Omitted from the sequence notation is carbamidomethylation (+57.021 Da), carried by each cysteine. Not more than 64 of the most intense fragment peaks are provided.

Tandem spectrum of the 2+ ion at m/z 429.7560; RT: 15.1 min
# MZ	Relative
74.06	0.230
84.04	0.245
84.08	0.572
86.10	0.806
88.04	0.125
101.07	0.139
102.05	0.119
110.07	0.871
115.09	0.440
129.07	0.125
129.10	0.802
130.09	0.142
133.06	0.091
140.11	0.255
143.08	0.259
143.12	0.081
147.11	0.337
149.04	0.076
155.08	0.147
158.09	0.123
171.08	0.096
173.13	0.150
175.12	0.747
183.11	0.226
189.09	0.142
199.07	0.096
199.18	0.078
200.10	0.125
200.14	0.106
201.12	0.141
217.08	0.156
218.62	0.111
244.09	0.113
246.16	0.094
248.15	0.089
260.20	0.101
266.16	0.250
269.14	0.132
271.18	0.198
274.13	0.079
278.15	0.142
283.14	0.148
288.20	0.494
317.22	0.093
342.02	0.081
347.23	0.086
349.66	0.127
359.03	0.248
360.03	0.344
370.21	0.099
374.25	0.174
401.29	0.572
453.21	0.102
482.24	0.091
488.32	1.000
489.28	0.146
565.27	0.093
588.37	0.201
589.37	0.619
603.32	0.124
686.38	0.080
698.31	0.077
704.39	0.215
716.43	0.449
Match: AAGAGK(prop)VTK
Match confidence: toss-up, 40%
Assigned peaks: imm(T) at 74.06, imm(K-NH3) at 84.08, a(2)+ at 115.09, y(1)-H2O+ at 129.10, y(1)-NH3+ at 130.09, b(2)+ at 143.08, y(1)+ at 147.11, b(3)+ at 200.10, y(3)+ at 347.23, y(5)+ at 588.37, y(7)+ at 716.43

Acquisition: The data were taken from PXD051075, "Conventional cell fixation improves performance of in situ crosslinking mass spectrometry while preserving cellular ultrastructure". The study's record names Escherichia coli and Homo sapiens. Conditions of this sample: strain: A549; material: cells; treatment: no fixation; dose: 1 mM labeling reagent; time: 30 min labeling; medium: Ham's F-12K with 10% FBS. Peptides were produced with trypsin as the protease. The instrument in this experiment was Orbitrap Eclipse; ions were fragmented by HCD.